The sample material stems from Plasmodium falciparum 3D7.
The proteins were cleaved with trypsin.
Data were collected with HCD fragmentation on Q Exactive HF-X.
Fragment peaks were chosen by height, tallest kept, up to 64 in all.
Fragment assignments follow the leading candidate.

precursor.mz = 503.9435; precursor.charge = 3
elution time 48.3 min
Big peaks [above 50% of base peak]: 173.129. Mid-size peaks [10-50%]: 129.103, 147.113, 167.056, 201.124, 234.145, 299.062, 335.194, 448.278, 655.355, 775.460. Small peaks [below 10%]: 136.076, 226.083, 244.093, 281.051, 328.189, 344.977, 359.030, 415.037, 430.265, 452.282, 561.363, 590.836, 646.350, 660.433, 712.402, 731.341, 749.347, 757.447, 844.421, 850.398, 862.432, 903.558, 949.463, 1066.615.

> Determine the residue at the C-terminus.
K (lysine).

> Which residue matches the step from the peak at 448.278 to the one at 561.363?
Spacing 113.085 -> leucine or isoleucine (L/I), residue mass 113.084.

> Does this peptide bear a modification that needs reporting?
None to report.

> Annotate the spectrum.
173.129 = a2, 129.103 = y1-H2O, 234.145 = y2, 335.194 = y3, 201.124 = b2, 448.278 = y4, 775.460 = y7, 655.355 = y11^2+, 147.113 = y1, 136.076 = imm(Y), 646.350 = y11-H2O^2+, 244.093 = internal EN, 561.363 = y5, 903.558 = y8, 226.083 = internal EN-H2O, 590.836 = y10^2+, 660.433 = y6, 850.398 = b7, 328.189 = internal DVI, 1066.615 = y9, 430.265 = y4-H2O, 949.463 = b8, 452.282 = y8^2+, 757.447 = y7-H2O

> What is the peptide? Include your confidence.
{"SIENYKDVILTSK": 0.99}

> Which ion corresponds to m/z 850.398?
Peak m/z 850.398 -> b7: the first 7 residues (SIENYKD), charge 1+.